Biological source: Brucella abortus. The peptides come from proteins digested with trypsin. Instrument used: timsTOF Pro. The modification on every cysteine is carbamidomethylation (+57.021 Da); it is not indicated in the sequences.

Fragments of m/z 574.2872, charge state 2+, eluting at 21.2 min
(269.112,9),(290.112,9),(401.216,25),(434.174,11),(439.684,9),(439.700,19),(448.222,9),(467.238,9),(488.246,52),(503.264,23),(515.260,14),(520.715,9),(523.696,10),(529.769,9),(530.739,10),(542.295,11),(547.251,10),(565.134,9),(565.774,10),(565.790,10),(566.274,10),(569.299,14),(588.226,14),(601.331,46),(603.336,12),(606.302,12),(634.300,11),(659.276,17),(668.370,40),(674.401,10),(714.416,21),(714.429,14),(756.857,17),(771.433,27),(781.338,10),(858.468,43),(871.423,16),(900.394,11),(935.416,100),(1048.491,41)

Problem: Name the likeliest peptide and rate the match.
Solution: AAM[Oxidation]SGLLSPER
Confidence in the match: 90%
Close rivals: nothing close

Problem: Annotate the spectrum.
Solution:
  290.112 b3
  401.216 y3
  434.174 b5
  488.246 y4
  503.264 y9 2+
  529.769 y10-H2O 2+
  542.295 p-CH4SO 2+
  547.251 b6
  565.774 p-NH3 2+
  566.274 p-NH3 2+ M+1
  601.331 y5
  714.416 y6
  771.433 y7
  858.468 y8

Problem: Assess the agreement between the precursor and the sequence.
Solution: The computed m/z is 574.2924; the error is therefore -9.1 ppm.

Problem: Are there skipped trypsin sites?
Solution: No missed cleavages.

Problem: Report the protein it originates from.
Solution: Translation initiation factor IF-2 (infB, Q57AA0), residues 850 to 860.

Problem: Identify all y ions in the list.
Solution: y3, y4, y5, y6, y7, y8 and y9.